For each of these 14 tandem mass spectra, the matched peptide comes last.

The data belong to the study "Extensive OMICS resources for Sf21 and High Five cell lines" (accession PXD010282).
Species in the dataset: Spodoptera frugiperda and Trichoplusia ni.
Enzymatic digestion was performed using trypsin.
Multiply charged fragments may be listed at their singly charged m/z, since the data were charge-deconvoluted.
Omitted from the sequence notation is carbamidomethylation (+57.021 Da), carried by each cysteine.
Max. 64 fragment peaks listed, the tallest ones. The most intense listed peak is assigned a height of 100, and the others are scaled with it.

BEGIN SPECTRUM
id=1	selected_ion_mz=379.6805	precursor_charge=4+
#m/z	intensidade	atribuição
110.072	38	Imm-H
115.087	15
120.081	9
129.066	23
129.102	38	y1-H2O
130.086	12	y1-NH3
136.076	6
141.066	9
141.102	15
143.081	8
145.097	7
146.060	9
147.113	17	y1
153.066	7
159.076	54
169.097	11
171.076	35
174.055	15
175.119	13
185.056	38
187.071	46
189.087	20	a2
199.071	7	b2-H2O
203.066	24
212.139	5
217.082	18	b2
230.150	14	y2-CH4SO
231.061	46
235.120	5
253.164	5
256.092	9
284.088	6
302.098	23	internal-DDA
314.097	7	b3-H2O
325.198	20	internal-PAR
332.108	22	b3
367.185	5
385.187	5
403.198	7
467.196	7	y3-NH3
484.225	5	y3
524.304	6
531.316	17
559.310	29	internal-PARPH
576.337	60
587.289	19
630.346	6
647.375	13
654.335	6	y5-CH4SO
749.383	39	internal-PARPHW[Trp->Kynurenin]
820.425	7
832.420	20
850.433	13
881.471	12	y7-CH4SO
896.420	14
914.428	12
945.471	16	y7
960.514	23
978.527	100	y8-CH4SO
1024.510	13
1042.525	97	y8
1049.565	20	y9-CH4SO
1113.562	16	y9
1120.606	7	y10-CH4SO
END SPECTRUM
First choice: TDDAAPARPHW[Trp->Kynurenin]M[Oxidation]K, probability 90%
Elemental formula: C64H98N20O21S
Theoretical neutral mass: 1514.6936 Da
Error: -0.5 ppm
Bond coverage: 7 of 12
Measured neutral mass: 1514.693 Da

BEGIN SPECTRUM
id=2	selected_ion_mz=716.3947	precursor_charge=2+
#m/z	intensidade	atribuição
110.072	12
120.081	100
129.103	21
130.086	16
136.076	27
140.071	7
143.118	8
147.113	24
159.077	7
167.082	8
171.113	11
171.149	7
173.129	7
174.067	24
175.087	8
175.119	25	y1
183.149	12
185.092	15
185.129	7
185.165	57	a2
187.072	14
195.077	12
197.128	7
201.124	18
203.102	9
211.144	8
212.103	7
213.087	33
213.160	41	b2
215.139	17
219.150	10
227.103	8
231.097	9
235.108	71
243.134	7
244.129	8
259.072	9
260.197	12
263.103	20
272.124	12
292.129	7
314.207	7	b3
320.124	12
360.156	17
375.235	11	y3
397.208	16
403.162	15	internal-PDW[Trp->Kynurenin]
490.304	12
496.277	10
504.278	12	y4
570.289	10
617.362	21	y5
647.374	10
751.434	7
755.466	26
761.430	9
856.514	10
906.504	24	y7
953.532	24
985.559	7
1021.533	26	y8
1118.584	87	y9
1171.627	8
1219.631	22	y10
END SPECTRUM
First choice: IVTPDW[Trp->Kynurenin]VLESIR, probability 90%
Elemental formula: C65H106N16O20
Theoretical neutral mass: 1430.7769 Da
Error: -1.5 ppm
Bond coverage: 8 of 11
Measured neutral mass: 1430.775 Da

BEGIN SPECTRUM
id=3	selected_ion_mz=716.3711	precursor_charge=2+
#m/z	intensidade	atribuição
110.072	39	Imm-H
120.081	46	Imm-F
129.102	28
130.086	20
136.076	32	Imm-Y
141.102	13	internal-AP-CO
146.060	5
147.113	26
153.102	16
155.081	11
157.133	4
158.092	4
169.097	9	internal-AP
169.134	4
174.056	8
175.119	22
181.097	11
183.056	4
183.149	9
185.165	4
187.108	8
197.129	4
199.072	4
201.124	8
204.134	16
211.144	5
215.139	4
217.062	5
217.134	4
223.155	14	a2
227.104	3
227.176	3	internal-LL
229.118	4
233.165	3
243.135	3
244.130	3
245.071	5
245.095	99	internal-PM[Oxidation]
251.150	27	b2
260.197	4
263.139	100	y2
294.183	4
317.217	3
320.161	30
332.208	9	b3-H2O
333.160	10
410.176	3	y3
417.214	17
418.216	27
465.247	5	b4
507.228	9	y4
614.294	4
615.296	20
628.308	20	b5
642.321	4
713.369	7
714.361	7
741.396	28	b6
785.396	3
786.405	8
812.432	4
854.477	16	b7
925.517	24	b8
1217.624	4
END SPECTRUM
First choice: HLVDYLLAPM[Oxidation]PF, probability 98%
Elemental formula: C69H102N14O17S
Theoretical neutral mass: 1430.7268 Da
Error: +0.6 ppm
Bond coverage: 8 of 11
Measured neutral mass: 1430.728 Da
Specificity: one end was not made by the enzyme

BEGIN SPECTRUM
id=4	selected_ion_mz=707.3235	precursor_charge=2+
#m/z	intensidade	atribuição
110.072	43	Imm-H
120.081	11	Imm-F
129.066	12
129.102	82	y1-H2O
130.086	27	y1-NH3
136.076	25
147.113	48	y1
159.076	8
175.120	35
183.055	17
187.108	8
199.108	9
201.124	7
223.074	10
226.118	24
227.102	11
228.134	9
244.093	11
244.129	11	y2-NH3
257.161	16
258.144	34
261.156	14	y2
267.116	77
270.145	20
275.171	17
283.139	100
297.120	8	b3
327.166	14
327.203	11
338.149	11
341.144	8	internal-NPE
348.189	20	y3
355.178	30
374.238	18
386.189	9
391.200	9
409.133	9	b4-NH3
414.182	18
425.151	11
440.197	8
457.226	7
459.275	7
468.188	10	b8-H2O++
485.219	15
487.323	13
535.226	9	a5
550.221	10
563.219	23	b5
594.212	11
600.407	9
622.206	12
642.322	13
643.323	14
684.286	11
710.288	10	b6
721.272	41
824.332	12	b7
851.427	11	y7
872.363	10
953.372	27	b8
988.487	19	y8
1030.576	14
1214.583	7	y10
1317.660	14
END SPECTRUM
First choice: [Formyl]-GNPEHFNEISNK, probability 90%
Elemental formula: C60H88N18O22
Theoretical neutral mass: 1412.6321 Da
Error: +0.3 ppm
Bond coverage: 10 of 11
Measured neutral mass: 1412.632 Da

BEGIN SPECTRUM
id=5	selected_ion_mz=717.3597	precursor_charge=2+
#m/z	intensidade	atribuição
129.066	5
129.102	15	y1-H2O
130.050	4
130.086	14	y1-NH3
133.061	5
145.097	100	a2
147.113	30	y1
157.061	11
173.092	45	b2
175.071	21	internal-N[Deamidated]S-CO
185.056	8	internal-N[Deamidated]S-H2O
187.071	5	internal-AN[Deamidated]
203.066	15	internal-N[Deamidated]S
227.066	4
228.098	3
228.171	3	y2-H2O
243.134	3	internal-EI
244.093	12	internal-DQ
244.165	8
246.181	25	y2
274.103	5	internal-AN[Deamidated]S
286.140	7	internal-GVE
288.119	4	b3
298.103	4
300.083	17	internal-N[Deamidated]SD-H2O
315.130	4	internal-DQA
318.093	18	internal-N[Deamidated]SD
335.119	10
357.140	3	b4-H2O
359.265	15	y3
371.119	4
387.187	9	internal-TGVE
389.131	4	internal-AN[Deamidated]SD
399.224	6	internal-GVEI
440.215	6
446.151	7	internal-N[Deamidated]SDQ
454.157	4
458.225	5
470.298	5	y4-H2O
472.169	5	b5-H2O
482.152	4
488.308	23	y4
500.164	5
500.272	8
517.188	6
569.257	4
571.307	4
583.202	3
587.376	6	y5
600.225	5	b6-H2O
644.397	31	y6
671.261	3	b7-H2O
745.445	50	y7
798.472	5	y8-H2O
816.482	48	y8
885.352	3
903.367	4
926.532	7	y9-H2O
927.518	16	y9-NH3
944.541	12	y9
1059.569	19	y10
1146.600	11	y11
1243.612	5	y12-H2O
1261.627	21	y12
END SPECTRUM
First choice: TAN[Deamidated]SDQATGVEIVK, probability 99%
Elemental formula: C59H100N16O25
Theoretical neutral mass: 1432.7046 Da
Error: +0.2 ppm
Bond coverage: 12 of 13
Measured neutral mass: 1432.705 Da

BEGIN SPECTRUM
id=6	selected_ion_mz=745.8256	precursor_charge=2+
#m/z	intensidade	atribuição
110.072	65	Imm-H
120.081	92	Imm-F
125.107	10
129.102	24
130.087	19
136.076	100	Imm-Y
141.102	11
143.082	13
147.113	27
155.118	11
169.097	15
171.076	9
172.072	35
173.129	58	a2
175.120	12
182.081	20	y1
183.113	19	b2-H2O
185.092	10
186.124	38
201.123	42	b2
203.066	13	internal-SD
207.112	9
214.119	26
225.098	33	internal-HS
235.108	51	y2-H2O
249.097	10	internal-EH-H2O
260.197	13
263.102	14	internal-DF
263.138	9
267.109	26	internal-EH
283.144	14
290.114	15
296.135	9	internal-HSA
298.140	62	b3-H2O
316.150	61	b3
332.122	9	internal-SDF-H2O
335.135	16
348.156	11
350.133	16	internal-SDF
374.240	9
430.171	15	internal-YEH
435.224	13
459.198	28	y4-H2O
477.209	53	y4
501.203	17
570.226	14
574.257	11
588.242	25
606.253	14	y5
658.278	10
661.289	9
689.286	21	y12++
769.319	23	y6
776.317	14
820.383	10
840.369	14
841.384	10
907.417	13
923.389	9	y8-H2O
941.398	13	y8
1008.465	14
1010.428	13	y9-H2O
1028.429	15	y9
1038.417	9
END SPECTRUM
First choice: LSDFSTAYEHSAY, probability 99%
Elemental formula: C67H91N15O24
Theoretical neutral mass: 1489.6361 Da
Error: +0.3 ppm
Bond coverage: 9 of 12
Measured neutral mass: 1489.637 Da
Specificity: one end was not made by the enzyme

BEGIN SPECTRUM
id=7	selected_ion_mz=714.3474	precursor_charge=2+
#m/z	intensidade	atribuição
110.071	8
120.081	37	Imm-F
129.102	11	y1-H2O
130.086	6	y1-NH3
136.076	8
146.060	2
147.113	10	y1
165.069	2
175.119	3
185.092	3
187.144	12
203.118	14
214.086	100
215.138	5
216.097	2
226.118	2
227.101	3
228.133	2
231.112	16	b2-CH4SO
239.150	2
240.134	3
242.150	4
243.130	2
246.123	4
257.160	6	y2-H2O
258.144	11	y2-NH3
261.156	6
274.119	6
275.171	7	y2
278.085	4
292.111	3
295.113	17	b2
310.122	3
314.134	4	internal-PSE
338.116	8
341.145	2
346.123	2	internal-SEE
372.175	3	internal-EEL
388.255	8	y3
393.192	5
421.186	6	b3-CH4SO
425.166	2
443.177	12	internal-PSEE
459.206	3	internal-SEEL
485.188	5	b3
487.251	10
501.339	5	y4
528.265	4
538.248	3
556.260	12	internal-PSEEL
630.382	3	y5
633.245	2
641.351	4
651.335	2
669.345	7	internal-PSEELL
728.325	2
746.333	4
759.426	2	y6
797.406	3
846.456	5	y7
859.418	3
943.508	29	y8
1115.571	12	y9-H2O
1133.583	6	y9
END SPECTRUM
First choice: FM[Oxidation]W[Trp->Kynurenin]PSEELLQK, probability 90%
Elemental formula: C65H98N14O20S
Theoretical neutral mass: 1426.6803 Da
Error: -0.0 ppm
Bond coverage: 9 of 10
Measured neutral mass: 1426.680 Da

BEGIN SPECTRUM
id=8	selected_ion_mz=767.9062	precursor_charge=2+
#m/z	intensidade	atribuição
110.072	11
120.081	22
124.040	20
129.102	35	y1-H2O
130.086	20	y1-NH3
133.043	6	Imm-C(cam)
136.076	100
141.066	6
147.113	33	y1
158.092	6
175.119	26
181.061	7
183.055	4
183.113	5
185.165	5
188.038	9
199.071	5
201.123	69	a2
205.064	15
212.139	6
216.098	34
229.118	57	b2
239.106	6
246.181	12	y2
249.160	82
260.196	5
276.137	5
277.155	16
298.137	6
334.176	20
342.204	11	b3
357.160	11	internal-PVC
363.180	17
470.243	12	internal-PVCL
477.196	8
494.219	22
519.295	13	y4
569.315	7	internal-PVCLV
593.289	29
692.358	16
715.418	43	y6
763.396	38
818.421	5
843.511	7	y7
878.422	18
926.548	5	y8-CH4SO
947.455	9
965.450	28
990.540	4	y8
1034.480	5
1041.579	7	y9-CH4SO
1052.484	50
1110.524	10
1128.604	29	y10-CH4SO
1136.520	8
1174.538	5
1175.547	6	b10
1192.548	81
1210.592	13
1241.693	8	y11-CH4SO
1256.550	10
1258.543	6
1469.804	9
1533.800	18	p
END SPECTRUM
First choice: DLLSDM[Oxidation]KPVCLVK picked at isotope +1, probability 99%
Elemental formula: C66H116N16O21S2
Theoretical neutral mass: 1532.7942 Da
Bond coverage: 9 of 12
Measured neutral mass: 1533.798 Da (M+1 peak)

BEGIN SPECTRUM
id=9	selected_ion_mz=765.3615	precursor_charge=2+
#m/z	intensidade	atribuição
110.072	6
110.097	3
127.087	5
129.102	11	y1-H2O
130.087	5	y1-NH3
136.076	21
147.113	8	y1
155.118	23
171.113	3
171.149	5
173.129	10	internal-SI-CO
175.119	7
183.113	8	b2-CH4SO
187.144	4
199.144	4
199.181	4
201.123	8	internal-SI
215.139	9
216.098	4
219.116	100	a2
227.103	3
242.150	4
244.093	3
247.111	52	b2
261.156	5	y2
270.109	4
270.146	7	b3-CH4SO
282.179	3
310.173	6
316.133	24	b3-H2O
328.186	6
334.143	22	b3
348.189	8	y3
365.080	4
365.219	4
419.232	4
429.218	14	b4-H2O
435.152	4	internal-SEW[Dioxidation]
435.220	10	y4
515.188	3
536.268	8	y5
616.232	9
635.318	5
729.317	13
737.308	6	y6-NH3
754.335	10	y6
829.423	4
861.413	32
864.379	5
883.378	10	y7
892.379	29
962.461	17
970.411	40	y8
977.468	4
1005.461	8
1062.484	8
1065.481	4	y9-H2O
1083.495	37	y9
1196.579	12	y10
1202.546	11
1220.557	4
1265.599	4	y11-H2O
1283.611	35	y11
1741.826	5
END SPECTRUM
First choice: M[Oxidation]VSILSEW[Dioxidation]TSSNK, probability 90%
Elemental formula: C64H104N16O25S
Theoretical neutral mass: 1528.7079 Da
Error: +0.3 ppm
Bond coverage: 11 of 12
Measured neutral mass: 1528.708 Da

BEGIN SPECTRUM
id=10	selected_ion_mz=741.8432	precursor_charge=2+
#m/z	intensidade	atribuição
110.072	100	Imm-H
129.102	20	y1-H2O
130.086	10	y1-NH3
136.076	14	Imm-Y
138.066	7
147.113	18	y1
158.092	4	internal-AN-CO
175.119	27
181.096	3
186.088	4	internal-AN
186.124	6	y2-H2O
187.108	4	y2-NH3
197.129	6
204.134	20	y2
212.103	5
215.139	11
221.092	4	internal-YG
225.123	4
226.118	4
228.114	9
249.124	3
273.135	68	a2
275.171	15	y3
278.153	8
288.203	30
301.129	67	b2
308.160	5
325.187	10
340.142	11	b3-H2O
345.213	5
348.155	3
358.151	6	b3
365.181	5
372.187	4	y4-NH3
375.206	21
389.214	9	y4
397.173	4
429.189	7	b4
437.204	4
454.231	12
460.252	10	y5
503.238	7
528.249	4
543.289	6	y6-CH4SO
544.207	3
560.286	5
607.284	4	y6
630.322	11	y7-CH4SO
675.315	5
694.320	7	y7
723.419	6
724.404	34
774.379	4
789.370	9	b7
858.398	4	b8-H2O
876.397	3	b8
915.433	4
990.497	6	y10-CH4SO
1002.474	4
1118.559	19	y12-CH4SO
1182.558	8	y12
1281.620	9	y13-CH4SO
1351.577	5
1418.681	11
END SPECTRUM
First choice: HYGAGW[Trp->Kynurenin]LSM[Oxidation]ANAGK, probability 85%
Elemental formula: C64H95N19O20S
Theoretical neutral mass: 1481.6721 Da
Error: -0.2 ppm
Bond coverage: 10 of 13
Measured neutral mass: 1481.672 Da

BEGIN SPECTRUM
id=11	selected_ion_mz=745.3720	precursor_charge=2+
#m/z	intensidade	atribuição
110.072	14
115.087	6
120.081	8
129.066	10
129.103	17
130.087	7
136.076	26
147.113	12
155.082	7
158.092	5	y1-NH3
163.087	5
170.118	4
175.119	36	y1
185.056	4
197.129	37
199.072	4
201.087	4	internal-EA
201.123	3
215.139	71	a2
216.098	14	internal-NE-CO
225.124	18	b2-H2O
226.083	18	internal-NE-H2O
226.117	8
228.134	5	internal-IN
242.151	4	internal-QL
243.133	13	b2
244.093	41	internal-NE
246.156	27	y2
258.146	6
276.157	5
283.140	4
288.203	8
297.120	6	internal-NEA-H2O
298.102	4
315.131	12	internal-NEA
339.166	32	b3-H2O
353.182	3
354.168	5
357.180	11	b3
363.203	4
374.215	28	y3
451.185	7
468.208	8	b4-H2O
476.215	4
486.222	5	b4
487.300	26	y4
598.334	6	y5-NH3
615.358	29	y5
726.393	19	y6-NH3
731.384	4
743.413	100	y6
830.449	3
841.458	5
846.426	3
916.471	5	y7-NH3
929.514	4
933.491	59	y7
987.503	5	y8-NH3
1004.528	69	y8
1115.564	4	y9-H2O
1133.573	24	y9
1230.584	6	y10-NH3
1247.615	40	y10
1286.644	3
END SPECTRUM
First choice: EINEAW[Trp->Kynurenin]QQLQAR, probability 90%
Elemental formula: C63H100N20O22
Theoretical neutral mass: 1488.7321 Da
Error: -1.8 ppm
Bond coverage: 10 of 11
Measured neutral mass: 1488.729 Da

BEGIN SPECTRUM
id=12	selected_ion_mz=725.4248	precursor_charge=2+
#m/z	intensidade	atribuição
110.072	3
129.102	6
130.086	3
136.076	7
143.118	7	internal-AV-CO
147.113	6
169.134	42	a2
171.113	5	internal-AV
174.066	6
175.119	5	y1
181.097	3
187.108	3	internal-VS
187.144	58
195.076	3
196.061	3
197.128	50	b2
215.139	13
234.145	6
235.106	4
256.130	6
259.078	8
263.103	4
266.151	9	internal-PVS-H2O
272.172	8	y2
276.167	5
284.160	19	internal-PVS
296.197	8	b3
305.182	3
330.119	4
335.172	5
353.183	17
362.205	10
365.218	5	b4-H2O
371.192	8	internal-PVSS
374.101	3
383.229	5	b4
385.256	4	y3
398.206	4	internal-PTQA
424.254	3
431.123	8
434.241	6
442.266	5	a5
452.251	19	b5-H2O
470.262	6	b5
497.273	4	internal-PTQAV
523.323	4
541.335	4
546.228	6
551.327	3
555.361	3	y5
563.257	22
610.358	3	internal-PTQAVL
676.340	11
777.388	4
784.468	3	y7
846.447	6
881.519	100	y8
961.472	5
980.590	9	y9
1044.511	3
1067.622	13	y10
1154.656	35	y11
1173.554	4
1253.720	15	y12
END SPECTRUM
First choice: VPVSSVPTQAVLPR, probability 99%
Elemental formula: C65H112N18O19
Theoretical neutral mass: 1448.8351 Da
Error: -0.0 ppm
Bond coverage: 10 of 13
Measured neutral mass: 1448.835 Da

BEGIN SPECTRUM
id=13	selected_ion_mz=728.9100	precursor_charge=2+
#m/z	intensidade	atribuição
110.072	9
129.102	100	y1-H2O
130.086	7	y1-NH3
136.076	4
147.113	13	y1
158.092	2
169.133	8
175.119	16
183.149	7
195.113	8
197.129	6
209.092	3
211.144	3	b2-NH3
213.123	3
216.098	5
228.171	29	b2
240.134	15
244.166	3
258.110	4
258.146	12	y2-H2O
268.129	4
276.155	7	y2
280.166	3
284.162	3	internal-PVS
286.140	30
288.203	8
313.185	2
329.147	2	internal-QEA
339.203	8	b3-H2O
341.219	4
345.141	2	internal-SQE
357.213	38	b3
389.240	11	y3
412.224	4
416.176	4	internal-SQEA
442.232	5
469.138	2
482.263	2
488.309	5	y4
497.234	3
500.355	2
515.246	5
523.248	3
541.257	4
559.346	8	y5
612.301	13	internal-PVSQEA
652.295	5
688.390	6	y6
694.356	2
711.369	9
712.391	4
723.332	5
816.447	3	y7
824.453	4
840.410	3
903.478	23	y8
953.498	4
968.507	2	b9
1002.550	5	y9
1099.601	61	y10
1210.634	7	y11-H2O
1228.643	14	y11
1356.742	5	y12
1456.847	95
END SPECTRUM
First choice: VKEPVSQEAVLEK picked at isotope +1, probability 99%
Elemental formula: C64H110N16O22
Theoretical neutral mass: 1454.7981 Da
Bond coverage: 12 of 12
Measured neutral mass: 1455.805 Da (M+1 peak)

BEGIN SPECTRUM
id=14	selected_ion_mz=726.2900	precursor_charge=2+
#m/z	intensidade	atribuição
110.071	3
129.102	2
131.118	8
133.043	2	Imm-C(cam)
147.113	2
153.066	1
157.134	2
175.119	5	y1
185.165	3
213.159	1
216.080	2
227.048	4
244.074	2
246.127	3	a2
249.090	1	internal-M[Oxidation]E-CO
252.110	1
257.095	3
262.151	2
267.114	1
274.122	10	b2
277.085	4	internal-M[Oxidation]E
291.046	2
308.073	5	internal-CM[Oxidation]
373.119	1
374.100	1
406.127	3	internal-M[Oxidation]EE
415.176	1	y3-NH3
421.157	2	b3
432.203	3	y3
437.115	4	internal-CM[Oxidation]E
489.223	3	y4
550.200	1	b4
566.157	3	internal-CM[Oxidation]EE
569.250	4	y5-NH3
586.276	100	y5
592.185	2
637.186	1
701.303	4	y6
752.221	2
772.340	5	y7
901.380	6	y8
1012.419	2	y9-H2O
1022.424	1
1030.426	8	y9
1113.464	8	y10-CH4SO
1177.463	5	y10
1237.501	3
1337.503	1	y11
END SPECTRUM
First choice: ICM[Oxidation]EEADPGPCR picked at isotope +1, probability 99%
Elemental formula: C56H91N17O22S3
Theoretical neutral mass: 1449.5687 Da
Bond coverage: 10 of 11
Measured neutral mass: 1450.565 Da (M+1 peak)